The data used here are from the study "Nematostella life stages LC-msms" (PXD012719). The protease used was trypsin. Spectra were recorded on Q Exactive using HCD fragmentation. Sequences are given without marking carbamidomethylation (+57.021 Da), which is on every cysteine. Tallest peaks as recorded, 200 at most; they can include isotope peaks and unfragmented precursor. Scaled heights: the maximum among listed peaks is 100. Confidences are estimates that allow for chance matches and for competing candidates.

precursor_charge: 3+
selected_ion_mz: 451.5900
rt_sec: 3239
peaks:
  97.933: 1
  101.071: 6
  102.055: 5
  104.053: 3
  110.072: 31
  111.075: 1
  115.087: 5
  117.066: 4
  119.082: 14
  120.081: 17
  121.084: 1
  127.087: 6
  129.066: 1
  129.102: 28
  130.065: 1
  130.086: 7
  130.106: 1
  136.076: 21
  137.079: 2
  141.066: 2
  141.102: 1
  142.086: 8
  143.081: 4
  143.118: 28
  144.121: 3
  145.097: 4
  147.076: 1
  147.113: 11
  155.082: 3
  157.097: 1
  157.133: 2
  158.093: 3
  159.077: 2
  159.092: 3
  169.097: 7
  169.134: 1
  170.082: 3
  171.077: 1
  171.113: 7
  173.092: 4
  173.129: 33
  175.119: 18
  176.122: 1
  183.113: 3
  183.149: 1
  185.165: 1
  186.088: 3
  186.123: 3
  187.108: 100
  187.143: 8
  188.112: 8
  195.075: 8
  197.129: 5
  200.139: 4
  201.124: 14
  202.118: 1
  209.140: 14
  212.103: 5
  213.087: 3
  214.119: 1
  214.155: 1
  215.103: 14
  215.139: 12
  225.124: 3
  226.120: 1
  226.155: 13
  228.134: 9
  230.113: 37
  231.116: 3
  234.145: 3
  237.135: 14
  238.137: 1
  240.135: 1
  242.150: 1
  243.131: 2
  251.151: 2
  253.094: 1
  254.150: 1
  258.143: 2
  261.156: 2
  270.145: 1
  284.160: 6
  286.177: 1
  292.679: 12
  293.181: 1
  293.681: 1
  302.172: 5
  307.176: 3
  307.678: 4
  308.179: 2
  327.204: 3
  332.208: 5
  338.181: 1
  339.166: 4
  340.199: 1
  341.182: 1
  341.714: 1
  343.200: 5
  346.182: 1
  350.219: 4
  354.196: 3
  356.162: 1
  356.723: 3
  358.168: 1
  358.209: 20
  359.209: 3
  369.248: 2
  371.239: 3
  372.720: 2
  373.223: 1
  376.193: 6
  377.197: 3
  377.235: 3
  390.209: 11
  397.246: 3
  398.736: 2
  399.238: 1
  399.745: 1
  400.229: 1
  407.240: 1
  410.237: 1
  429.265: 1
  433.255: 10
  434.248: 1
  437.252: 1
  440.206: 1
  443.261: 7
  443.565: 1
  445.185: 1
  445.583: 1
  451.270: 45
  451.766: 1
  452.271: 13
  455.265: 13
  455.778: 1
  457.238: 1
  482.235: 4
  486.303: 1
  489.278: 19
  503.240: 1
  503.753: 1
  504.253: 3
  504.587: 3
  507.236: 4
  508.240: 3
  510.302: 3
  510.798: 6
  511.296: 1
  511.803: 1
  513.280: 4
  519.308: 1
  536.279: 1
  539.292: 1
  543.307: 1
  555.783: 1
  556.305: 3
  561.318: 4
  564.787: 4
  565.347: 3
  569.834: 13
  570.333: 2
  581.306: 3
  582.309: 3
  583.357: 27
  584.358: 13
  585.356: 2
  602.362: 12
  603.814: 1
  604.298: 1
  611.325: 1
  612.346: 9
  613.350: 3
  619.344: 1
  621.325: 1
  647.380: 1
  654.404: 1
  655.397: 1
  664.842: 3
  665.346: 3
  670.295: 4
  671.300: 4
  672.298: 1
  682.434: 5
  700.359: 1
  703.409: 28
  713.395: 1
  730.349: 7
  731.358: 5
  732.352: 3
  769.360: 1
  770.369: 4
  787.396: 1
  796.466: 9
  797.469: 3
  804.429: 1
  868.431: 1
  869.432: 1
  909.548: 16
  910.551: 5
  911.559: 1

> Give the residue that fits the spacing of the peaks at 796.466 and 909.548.
That is a gap of 113.082, so it matches leucine or isoleucine (L/I) (residue mass 113.084).

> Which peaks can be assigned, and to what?
y1 +K = 147.113 | y2 +N = 261.156 | y3 +P = 358.209 | y4 +K = 486.303 | y5 +P = 583.357 | y6++ +V = 341.714 | y7 +N = 796.466 | y7++ = 398.736 | y8 +L = 909.548 | y9++ +Q = 519.308 | y10++ +T = 569.834 | b2 +DV = 215.103 | y1-H2O = 129.102 | y1-NH3 = 130.086 | y3-H2O = 340.199 | y3-NH3 = 341.182 | y9-NH3++ = 510.798 | y10-NH3++ = 561.318 | b9-H2O++ = 489.278 | a2 = 187.108 | precursor-H2O+++ = 445.583 | internal LNV = 327.204 | internal TQL = 343.200 | internal PKPN = 437.252 | internal QLNV = 455.265 | internal TQLN = 457.238 | immonium Q = 101.071 | y1-H2O 13C = 130.106 | a2 13C = 188.112 | y3 13C = 359.209 | y7++ 13C = 399.238 | y9-NH3++ 13C = 511.296 | y9-NH3++ 13C2 = 511.803 | y10++ 13C = 570.333 | y5 13C = 584.358 | y5 13C2 = 585.356 | y7 13C = 797.469 | y8 13C = 910.551 | y8 13C2 = 911.559

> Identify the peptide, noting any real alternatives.
DVTQLNVPKPNK 98%

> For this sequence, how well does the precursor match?
The mass error is +1.6 ppm, as the calculated m/z is 451.5893.

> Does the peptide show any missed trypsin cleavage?
None present.